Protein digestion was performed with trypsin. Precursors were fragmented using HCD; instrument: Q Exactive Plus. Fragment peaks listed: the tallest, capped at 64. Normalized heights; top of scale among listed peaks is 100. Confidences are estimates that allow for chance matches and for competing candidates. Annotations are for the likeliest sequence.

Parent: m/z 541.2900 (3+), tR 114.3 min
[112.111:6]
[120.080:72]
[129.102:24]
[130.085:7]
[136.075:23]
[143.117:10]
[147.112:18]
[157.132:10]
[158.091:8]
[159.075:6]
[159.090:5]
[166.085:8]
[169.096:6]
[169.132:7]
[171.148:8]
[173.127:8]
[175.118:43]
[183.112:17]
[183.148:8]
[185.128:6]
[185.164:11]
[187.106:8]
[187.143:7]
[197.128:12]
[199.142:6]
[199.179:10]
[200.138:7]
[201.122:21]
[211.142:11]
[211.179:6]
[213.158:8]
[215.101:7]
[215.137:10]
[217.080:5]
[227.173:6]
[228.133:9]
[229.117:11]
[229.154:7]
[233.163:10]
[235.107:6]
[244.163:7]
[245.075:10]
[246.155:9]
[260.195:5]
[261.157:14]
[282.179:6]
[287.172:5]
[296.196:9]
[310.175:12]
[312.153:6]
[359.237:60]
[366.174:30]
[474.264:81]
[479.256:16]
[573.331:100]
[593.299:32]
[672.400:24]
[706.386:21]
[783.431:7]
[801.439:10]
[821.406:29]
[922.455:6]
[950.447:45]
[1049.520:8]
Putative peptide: not identified